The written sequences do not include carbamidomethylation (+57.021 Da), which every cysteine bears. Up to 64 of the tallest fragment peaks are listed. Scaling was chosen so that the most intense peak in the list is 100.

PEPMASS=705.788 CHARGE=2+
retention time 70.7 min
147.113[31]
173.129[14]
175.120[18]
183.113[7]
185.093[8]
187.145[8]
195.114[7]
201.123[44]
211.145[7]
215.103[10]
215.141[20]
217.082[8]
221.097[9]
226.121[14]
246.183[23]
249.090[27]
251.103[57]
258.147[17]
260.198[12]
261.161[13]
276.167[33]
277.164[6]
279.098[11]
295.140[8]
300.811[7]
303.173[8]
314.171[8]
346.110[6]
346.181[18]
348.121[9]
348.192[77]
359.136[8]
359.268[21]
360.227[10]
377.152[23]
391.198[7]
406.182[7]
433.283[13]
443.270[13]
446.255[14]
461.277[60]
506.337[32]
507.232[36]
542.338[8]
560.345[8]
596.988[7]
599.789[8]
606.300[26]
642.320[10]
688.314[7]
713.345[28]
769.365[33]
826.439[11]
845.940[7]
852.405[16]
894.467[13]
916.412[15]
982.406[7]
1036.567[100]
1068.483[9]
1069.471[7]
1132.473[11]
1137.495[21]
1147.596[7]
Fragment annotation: 175.12 y1 +R, 406.18 y3 +CA, 507.23 y4 +T, 606.30 y5 +V, 769.37 y6 +Y, 916.41 y7 +M(+15.99), 1132.47 y9 +SE, 279.10 b2 +DY, 295.14 y5-NH3²⁺, 852.41 y7-CH4SO, 1068.48 y9-CH4SO, 348.12 b3-H2O, 251.10 a2
Peptide: DYSEM(+15.99)YVTCAR
Probability: 99%
Intensity explained: 22%
Cleavages seen: 7 of 10
Protein match: Regucalcin (Rgn, Q03336)
Taxon: Rattus norvegicus

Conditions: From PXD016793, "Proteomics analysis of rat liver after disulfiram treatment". The sample comes from Rattus norvegicus. Sample conditions: strain: Sprague-Dawley; material: liver; treatment: disulfiram; dose: 100 mg/kg body weight; medium: standard diet; time: 12 weeks. The digesting enzyme was trypsin. Mass spectrometer Q Exactive, fragmentation HCD.